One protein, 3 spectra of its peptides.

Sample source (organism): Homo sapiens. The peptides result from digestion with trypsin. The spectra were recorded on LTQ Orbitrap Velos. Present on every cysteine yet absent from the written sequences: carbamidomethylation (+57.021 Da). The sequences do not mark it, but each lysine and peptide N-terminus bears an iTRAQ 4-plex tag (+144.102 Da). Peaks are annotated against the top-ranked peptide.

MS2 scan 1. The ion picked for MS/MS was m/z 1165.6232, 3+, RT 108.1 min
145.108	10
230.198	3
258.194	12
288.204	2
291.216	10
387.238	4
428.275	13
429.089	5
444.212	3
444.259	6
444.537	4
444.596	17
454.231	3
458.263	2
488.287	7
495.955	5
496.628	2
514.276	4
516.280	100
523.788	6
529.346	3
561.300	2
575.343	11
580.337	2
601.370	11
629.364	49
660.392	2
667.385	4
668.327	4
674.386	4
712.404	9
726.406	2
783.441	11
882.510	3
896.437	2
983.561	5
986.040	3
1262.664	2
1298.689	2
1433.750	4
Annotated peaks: 145.108 is intact tag, 230.198 is a1, 258.194 is b1, 291.216 is y1, 387.238 is b2, 428.275 is y2, 454.231 is internal PLDQ, 488.287 is a3, 516.280 is b3, 575.343 is y3, 601.370 is a4, 629.364 is b4, 668.327 is internal PLDQVD, 712.404 is y4, 783.441 is y5, 882.510 is y6, 983.561 is y7, 986.040 is y14++, 1262.664 is y19-NH3++, 1433.750 is y22++
Rank 1: IEEIPLDQVDIDKENEMLVTVAHFHK
Confidence: 99%

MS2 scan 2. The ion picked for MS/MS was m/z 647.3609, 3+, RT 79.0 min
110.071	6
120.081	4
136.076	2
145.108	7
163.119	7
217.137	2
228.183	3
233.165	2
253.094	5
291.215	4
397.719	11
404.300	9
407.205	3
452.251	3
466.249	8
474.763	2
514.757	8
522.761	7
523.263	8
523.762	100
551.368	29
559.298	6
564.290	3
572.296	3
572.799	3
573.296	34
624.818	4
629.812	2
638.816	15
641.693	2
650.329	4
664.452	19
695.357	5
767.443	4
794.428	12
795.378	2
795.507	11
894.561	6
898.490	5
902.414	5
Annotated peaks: 110.071 is Imm-H, 120.081 is Imm-F, 145.108 is intact tag, 253.094 is internal DH, 291.215 is y1, 397.719 is b4++, 404.300 is y2, 407.205 is b2, 466.249 is b5++, 514.757 is b6-H2O++, 523.762 is b6++, 551.368 is y3, 564.290 is b7-H2O++, 573.296 is b7++, 629.812 is b8-H2O++, 638.816 is b8++, 641.693 is prec-NH3+++, 664.452 is y4, 695.357 is b9++, 767.443 is y10++, 794.428 is b4, 894.561 is y6
Rank 1: FDKDHDVMLFLK
Confidence: 99%

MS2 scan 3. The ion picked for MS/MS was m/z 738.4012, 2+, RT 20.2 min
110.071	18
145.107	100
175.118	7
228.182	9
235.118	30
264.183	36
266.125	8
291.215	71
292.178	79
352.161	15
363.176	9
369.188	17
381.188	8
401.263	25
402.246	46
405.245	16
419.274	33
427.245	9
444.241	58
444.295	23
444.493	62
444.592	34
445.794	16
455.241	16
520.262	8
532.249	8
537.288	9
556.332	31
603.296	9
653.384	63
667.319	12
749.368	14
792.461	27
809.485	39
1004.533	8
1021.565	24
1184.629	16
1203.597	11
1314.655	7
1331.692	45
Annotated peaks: 110.071 is Imm-H, 145.107 is intact tag, 235.118 is internal PH, 264.183 is a1, 266.125 is internal HQ, 291.215 is y1, 292.178 is b1, 363.176 is internal PHQ, 369.188 is internal PDR, 401.263 is y2-H2O, 402.246 is y2-NH3, 405.245 is y5++, 419.274 is y2, 427.245 is a2, 455.241 is b2, 520.262 is b7-H2O++, 532.249 is internal YPDR, 556.332 is y3, 603.296 is internal PDRPH, 653.384 is y4, 667.319 is b4, 792.461 is y5-NH3, 809.485 is y5, 1004.533 is y7-NH3, 1021.565 is y7, 1184.629 is y8
Rank 1: FYPDRPHQK
Confidence: 99%

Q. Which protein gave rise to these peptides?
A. Ubiquitin carboxyl-terminal hydrolase 7 (USP7, Q93009).

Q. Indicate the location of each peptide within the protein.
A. FYPDRPHQK (105-113), FDKDHDVMLFLK (679-690), IEEIPLDQVDIDKENEMLVTVAHFHK (972-997).

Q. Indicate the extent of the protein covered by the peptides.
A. 47/1102 residues (4%).